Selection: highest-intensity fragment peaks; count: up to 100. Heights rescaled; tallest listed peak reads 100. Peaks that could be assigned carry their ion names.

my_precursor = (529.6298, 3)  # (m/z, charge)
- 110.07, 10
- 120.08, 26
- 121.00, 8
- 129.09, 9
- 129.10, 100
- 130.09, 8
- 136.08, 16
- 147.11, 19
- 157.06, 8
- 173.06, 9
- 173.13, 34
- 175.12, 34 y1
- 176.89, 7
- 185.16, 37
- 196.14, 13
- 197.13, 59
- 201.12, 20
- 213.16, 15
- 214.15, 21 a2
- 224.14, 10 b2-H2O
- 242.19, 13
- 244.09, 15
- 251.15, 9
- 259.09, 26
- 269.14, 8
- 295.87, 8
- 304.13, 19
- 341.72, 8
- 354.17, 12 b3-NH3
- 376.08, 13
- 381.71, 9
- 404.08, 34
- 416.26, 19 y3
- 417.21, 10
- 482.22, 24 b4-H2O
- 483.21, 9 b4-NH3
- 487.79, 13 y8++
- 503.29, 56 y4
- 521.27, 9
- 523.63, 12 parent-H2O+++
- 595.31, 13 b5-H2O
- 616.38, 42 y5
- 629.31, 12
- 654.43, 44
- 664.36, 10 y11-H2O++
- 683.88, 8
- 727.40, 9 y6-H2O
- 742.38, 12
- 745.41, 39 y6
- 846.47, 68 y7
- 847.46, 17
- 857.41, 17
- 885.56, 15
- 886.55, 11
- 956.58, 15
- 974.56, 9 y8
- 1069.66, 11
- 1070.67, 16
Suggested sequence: QLEELKTELSQLR
Confidence: secure, 99%
Not ruled out: -
Modifications: none
Elemental formula: C68H119N19O24
Error: +0.0 ppm
Matched intensity: 35%
Organism: Aspergillus brasiliensis
Neutral mass: 1585.868 Da

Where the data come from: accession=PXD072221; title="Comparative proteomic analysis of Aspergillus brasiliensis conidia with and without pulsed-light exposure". The sample comes from Aspergillus brasiliensis CBS 101740. The sample: strain: CBS 101740; material: conidia; treatment: untreated control; dose: 0 J/cm2. Digestion enzyme: trypsin. Measurements were performed with Q Exactive HF as the instrument.